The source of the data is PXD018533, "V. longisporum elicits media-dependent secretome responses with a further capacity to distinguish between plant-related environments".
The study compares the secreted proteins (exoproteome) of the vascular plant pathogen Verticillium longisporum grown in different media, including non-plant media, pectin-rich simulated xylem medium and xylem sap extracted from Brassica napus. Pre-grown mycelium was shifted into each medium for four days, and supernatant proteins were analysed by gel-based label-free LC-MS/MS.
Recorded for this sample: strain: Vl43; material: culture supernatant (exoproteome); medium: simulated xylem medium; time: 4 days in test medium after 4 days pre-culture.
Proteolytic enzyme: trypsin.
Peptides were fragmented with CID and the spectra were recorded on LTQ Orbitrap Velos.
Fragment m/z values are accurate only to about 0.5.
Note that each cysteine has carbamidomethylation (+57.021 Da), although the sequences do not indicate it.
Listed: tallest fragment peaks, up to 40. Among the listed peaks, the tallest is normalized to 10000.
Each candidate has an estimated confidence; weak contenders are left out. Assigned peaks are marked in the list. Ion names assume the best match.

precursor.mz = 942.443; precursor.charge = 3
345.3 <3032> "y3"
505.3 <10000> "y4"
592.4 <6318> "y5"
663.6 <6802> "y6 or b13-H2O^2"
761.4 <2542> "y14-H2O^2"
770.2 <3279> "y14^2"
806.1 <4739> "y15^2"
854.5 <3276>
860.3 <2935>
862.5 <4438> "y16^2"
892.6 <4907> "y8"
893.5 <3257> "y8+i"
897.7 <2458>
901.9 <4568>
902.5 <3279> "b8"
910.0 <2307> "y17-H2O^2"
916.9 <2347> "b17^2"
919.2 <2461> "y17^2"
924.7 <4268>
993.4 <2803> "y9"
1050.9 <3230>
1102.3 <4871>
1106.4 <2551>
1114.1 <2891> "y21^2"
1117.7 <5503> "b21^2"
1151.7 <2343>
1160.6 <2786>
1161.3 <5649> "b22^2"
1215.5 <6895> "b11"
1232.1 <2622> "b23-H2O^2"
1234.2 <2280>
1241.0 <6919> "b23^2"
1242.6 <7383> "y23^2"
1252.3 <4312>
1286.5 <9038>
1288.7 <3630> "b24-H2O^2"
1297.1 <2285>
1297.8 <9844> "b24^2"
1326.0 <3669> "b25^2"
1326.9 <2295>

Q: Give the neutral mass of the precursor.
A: Using (m/z − 1.00728) × 3, the mass is 2824.307 Da.

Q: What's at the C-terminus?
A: Arginine [R].

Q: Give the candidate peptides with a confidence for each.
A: DIIQETSDSLLAGMDGWTTQASCIGR
Certainty: 99%

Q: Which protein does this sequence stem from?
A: Endo-1,5-alpha-L-arabinanase A (BN1708_013610, A0A0G4LMA6), residues 316 to 341 (shared; other genes: 5).

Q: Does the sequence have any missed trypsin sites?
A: None.